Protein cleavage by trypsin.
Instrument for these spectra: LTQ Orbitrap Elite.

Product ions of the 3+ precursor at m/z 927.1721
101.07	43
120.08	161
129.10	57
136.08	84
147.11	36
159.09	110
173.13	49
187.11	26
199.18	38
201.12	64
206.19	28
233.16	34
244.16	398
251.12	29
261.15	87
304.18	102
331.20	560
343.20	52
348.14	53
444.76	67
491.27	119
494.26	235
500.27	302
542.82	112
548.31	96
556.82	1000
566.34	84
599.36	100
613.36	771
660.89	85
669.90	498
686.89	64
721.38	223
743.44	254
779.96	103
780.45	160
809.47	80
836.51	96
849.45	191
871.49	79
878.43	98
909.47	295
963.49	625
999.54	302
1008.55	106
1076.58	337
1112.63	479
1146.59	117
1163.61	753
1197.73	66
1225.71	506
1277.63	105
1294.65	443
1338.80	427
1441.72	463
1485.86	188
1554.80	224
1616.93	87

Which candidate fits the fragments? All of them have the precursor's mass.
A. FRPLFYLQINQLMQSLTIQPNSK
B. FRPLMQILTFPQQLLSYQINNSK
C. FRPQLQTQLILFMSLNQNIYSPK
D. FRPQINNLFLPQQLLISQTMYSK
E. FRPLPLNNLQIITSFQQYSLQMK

Choice C (FRPQLQTQLILFMSLNQNIYSPK).

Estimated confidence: 99%
Peak identities:
556.82	b9^2
613.36	b10^2
1163.61	y10
963.49	y8
331.20	y3
1225.71	b10
669.90	b11^2
1112.63	b9
1441.72	y12
1294.65	y11
1338.80	b11
1076.58	y9
999.54	b8
500.27	b8^2
743.44	b12^2
494.26	y4
1554.80	y13
721.38	y6
849.45	y7
1485.86	b12
120.08	immonium F
491.27	b8-H2O^2
1146.59	y10-NH3
1277.63	y11-NH3
304.18	b2
548.31	b9-NH3^2
660.89	b11-H2O^2
136.08	immonium Y
871.49	b7
201.12	int. SL
129.10	y1-H2O
343.20	int. LQT
173.13	int. SL-CO
101.07	immonium Q
147.11	y1